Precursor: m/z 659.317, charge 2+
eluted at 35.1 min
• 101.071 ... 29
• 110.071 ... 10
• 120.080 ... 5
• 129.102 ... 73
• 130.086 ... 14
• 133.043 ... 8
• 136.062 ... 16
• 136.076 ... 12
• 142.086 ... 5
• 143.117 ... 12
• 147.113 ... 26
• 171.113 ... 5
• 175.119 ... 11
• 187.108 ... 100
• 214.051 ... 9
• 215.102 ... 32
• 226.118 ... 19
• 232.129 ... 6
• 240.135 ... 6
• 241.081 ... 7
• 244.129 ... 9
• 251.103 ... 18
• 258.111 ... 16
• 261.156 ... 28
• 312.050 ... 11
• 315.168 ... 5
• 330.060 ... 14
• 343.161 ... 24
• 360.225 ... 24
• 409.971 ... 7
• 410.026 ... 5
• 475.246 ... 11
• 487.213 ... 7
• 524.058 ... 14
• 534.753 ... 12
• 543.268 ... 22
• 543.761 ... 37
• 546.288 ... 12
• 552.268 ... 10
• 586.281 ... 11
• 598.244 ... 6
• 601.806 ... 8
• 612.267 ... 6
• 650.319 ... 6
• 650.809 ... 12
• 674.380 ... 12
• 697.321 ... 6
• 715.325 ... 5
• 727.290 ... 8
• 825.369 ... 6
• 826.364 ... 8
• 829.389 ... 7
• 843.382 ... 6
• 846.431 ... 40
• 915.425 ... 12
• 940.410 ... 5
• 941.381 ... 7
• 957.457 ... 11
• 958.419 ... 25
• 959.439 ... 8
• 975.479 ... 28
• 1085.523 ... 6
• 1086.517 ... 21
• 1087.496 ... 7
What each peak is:
147.113: y1 +K
261.156: y2 +N
360.225: y3 +V
475.246: y4 +D
546.288: y5 +A
674.380: y6 +K
846.431: y8 +GD
975.479: y9 +E
552.268: y10(2+) +Q
601.806: y11(2+) +V
215.102: b2 +DV
343.161: b3 +Q
843.382: b8
958.419: b9 +D
129.102: y1-H2O
130.086: y1-NH3
244.129: y2-NH3
957.457: y9-H2O
1085.523: y10-H2O
1086.517: y10-NH3
543.268: y10-H2O(2+)
543.761: y10-NH3(2+)
825.369: b8-H2O
826.364: b8-NH3
940.410: b9-H2O
941.381: b9-NH3
187.108: a2
315.168: a3
650.319: precursor-H2O(2+)
650.809: precursor-NH3(2+)
258.111: int(QE)
101.071: imm. Q
ID: DVQEGDKADVNK
P(correct): 99%
Alternatives: -
Matched intensity: 69%
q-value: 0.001
Protein: Aldehyde dehydrogenase (DPMN_143499, A0A9D4GH85)
Peptide ends: one end was not made by the enzyme

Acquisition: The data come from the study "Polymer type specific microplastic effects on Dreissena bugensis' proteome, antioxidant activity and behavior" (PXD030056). The sample is from Dreissena rostriformis bugensis. Conditions of this sample: material: digestive gland. Digestion: trypsin. The measurements were made on Q Exactive HF-X.